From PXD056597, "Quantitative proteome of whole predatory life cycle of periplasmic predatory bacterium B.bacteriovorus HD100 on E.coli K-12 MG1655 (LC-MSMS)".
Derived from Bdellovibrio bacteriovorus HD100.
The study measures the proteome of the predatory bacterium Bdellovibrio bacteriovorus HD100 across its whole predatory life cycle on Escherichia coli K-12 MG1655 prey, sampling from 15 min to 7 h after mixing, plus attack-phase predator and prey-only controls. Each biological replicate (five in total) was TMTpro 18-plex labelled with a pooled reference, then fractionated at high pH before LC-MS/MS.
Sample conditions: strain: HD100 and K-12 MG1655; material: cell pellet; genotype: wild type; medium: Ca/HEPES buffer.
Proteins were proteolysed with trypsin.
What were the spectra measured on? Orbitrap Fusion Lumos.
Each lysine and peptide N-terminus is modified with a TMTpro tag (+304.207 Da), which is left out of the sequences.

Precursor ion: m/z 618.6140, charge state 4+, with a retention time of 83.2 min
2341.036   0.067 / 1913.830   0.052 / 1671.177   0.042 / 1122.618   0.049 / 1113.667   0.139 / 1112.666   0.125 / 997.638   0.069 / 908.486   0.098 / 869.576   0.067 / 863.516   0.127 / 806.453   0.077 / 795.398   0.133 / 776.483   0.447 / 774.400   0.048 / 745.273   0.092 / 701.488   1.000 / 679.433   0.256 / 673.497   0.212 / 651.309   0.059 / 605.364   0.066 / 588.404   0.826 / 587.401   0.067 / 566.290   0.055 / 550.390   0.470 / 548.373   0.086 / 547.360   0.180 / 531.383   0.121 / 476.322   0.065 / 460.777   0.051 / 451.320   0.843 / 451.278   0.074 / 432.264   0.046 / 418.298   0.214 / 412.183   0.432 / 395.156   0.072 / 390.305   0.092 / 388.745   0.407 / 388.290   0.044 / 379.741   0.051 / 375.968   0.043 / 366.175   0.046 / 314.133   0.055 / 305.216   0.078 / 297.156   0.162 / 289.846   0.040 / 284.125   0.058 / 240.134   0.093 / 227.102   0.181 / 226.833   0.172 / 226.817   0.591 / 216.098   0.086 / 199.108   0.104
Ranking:
#1 LLGLPAQDPAAGSLSPEVK | almost certain
PTMs: only the fixed ones | Chemical formula: C99[13C]14H189N23[15N]4O33 | Error: -0.9 ppm | Intensity explained: 74% | Backbone bonds with an ion: 12 of 18 | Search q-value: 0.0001 | From protein: Component of the Tol biopolymer transport system (Bd2053, Q6MLF8) | Location: 377-395 | Organism: Bdellovibrio bacteriovorus
Labelled peaks:
2341.036   0.067 none / 1913.830   0.052 none / 1671.177   0.042 none / 1122.618   0.049 none / 1113.667   0.139 b8 13C / 1112.666   0.125 b8 / 997.638   0.069 b7 / 908.486   0.098 none / 869.576   0.067 b6 / 863.516   0.127 y5 / 806.453   0.077 none / 795.398   0.133 none / 776.483   0.447 y4 / 774.400   0.048 none / 745.273   0.092 none / 701.488   1.000 b4 / 679.433   0.256 y3 / 673.497   0.212 a4 / 651.309   0.059 none / 605.364   0.066 none / 588.404   0.826 b3 / 587.401   0.067 none / 566.290   0.055 none / 550.390   0.470 y2 / 548.373   0.086 none / 547.360   0.180 none / 531.383   0.121 b2 / 476.322   0.065 none / 460.777   0.051 none / 451.320   0.843 y1 / 451.278   0.074 none / 432.264   0.046 y5^2+ / 418.298   0.214 b1 / 412.183   0.432 internal-PAQD / 395.156   0.072 none / 390.305   0.092 a1 / 388.745   0.407 y4^2+ / 388.290   0.044 none / 379.741   0.051 y4-H2O^2+ / 375.968   0.043 none / 366.175   0.046 none / 314.133   0.055 internal-SPE / 305.216   0.078 intact tag / 297.156   0.162 internal-PAQ / 289.846   0.040 none / 284.125   0.058 internal-DPA / 240.134   0.093 internal-PAA / 227.102   0.181 internal-PE / 226.833   0.172 none / 226.817   0.591 none / 216.098   0.086 internal-AGS / 199.108   0.104 internal-PE-CO